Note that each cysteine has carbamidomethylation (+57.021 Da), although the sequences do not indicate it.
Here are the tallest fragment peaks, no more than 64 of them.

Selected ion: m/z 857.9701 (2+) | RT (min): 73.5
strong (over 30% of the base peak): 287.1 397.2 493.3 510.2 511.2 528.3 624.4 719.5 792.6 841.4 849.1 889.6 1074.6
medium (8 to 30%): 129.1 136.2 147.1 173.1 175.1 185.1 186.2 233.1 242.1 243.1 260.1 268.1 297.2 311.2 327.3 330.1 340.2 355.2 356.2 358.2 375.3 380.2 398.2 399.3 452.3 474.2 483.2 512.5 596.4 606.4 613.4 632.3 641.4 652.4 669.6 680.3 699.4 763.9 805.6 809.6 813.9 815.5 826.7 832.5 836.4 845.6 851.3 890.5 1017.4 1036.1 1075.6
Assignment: TANAGLIGQGLSGTVDLK (confident, 99%)
PTMs: none; Theoretical neutral mass: 1713.9261 Da; Error: -0.3 ppm; Matched intensity: 54%; Bond coverage: 14 of 17; Measured neutral mass: 1713.926 Da; Order not shown by the fragments: T1-A2, G5-L6, G13-T14
Assignments: {"y1-H2O": 129.1, "y1": 147.1, "b2": 173.1, "y2-H2O": 242.1, "y2": 260.1, "b3": 287.1, "a4": 330.1, "b4-H2O": 340.2, "b4": 358.2, "y3": 375.3, "b5-H2O": 397.2, "y4": 474.2, "b6-H2O": 510.2, "b6-NH3": 511.2, "b6": 528.3, "a7": 613.4, "b7-NH3": 624.4, "y6": 632.3, "b7": 641.4, "b8-H2O": 680.3, "y7": 719.5, "y8-NH3": 815.5, "y8": 832.5, "precursor-H2O^2": 849.1, "y9": 889.6, "y9+i": 890.5, "y10": 1017.4, "y11": 1074.6, "y11+i": 1075.6}

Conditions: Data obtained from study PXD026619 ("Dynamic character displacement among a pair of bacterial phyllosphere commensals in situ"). Species listed for the study: Rhizobium sp. Leaf68 and Sphingomonas sp. Leaf257. Digestion: trypsin. Measured on Orbitrap Fusion (HCD). The fragment scans are low resolution (about ±0.5 m/z).